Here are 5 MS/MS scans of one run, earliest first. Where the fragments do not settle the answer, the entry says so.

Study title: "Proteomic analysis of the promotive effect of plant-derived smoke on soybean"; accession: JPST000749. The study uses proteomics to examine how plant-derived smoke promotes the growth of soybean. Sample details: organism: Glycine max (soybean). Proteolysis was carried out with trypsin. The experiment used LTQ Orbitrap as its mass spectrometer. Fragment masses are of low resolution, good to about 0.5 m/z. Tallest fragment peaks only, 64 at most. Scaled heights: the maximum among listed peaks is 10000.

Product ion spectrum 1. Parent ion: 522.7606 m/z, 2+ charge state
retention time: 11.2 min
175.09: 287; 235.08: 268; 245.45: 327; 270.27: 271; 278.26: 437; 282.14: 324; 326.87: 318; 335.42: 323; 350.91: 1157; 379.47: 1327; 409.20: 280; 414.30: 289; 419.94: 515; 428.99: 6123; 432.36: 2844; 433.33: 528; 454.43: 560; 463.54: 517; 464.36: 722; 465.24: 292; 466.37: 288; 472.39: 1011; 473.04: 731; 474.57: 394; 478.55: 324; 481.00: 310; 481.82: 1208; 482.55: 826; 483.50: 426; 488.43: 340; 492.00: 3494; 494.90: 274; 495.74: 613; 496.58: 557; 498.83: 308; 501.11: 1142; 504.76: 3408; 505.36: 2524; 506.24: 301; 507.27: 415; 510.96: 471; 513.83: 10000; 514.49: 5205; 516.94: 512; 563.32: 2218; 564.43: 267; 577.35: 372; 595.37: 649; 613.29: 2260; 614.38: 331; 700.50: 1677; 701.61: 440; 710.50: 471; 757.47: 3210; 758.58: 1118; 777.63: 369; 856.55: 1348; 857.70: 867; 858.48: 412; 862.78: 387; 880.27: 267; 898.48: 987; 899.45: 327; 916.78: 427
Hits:
1. TSVGHMPSTK	confident, 99%
Calculated mass: 1043.5070 Da
Mass error: -0.3 ppm
Bonds covered: 8 of 9
Precursor neutral mass: 1043.507 Da
Order not shown by the fragments: S8-T9
Marked peaks:
335.42 y3
432.36 y4
563.32 y5
700.50 y6
350.91 y6++
757.47 y7
379.47 y7++
856.55 y8
428.99 y8++
472.39 y9++
482.55 b5
613.29 b6
710.50 b7
898.48 b9
414.30 y4-H2O
270.27 b3-H2O
464.36 b5-H2O
595.37 b6-H2O
513.83 prec-H2O++
433.33 y4 iso1
465.24 b5-H2O iso1
564.43 y5 iso1
614.38 b6 iso1
701.61 y6 iso1
758.58 y7 iso1
857.70 y8 iso1
899.45 b9 iso1

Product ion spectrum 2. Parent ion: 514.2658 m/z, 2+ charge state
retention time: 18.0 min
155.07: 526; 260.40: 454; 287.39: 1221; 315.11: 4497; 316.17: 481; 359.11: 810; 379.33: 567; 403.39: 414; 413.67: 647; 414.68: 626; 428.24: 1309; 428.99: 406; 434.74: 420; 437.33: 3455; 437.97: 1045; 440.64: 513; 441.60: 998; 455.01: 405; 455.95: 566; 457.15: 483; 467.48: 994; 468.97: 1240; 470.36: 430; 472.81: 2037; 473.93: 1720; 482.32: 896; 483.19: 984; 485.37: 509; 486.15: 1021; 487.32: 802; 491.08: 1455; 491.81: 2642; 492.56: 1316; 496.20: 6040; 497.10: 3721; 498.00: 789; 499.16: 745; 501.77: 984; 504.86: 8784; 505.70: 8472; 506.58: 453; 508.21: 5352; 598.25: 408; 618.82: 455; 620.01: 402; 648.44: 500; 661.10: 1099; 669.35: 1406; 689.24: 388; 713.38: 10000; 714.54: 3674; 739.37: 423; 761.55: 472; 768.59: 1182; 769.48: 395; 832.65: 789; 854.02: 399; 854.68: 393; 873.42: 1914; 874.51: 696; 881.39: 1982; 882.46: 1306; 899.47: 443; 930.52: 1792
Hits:
1. PGC[Carbamidomethyl]PQEVLK	confident, 99%
Calculated mass: 1026.5168 Da
Mass error: +0.2 ppm
Bonds covered: 5 of 8
Precursor neutral mass: 1026.517 Da
Order not shown by the fragments: P4-E6, V7-L8
Marked peaks:
713.38 y6
873.42 y7
437.33 y7++
930.52 y8
155.07 b2
315.11 b3
669.35 b6
881.39 b8
470.36 y4-H2O
428.24 y7-H2O++
504.86 prec-H2O++
714.54 y6 iso1
874.51 y7 iso1
882.46 b8 iso1

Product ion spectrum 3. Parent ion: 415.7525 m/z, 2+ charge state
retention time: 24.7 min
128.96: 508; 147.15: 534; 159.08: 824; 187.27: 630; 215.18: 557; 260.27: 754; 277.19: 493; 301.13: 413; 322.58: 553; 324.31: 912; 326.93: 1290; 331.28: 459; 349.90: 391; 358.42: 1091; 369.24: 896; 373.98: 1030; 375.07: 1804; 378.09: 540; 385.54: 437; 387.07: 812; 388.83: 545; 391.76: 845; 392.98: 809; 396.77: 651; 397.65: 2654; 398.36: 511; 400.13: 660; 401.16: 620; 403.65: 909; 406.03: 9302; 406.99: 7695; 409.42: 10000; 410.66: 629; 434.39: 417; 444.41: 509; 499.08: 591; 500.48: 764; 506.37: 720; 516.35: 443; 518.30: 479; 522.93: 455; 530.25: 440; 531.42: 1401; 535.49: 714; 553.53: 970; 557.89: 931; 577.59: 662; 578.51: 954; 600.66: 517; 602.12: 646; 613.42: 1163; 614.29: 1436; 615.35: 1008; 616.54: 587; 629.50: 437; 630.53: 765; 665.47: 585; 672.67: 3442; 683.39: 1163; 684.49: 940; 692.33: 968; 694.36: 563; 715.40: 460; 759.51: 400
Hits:
1. ASDLILAK	confident, 98%
Calculated mass: 829.4909 Da
Mass error: -0.6 ppm
Bonds covered: 6 of 7
Precursor neutral mass: 829.490 Da
Order not shown by the fragments: D3-L4
Marked peaks:
147.15 y1
331.28 y3
444.41 y4
672.67 y6
759.51 y7
159.08 b2
387.07 b4
500.48 b5
613.42 b6
369.24 b4-H2O

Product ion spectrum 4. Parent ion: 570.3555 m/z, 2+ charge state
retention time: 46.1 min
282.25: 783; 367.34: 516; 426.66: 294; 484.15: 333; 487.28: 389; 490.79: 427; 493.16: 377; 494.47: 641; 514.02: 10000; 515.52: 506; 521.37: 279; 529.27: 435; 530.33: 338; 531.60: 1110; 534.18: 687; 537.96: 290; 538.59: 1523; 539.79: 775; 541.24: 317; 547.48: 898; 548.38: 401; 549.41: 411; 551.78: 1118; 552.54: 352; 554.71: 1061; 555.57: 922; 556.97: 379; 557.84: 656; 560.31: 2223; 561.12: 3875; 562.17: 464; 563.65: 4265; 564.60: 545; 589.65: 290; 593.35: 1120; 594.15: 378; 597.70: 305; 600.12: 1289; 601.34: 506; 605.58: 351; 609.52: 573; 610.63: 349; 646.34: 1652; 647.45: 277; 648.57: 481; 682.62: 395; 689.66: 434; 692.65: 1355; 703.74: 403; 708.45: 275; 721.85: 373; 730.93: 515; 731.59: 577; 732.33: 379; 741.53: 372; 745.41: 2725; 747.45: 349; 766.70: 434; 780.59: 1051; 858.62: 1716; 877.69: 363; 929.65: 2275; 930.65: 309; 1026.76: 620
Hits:
1. IPALVDSLIAK	likely, 75%
Precursor neutral mass: 1138.696 Da
Marked peaks:
531.60 y5
646.34 y6
745.41 y7
858.62 y8
929.65 y9
1026.76 y10
514.02 y10++
282.25 b3
494.47 b5
609.52 b6
367.34 a4
561.12 prec-H2O++
647.45 y6 iso1
930.65 y9 iso1

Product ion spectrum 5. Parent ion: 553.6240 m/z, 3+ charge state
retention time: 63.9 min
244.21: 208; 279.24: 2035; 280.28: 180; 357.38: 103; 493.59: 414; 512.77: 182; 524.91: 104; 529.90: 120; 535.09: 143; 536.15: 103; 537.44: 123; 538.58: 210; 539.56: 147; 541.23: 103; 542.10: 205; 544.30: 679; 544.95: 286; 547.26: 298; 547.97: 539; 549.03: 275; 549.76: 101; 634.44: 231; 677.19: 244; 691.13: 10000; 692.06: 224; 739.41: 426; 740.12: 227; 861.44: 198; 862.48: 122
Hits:
1. LFILDHHDYLIPY	likely, 65%
Precursor neutral mass: 1657.850 Da
Marked peaks:
279.24 y2
691.13 b11++